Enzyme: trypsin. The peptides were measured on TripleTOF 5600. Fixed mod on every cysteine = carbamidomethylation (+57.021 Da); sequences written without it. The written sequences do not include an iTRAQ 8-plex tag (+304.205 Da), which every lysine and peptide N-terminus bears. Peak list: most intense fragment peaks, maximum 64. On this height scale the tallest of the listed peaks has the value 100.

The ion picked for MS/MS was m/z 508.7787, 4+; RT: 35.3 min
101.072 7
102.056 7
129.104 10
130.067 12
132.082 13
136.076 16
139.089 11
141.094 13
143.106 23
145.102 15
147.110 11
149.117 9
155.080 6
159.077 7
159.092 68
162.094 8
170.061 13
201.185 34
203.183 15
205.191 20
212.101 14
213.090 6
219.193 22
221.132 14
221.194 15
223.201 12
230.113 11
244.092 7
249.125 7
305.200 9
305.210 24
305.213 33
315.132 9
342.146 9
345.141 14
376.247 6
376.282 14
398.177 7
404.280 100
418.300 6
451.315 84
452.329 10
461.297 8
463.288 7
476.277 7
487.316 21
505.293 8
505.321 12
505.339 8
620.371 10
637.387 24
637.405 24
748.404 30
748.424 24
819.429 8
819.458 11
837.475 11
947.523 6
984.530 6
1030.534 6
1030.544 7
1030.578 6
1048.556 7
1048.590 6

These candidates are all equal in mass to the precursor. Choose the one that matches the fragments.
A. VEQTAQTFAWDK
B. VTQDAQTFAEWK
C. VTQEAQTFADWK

Choose B, VTQDAQTFAEWK. Totals of matched b and y ions: 2 for A, 10 for B and 4 for C.

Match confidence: near certain
Peak assignments:
- y1, 451.315
- y2, 637.405
- y4, 837.475
- y5, 984.530
- b1, 404.280
- b2, 505.321
- b4, 748.424
- b5, 819.458
- b6, 947.523
- b7, 1048.556
- y2-NH3, 620.371
- b2-H2O, 487.316
- b7-H2O, 1030.544
- a1, 376.282
- internal TQ-H2O, 212.101
- internal TQ, 230.113
- internal QD, 244.092
- internal TF, 249.125
- internal QDA, 315.132
- internal TQD, 345.141
- immonium Q, 101.072
- immonium E, 102.056
- immonium W, 159.092
- intact tag, 305.213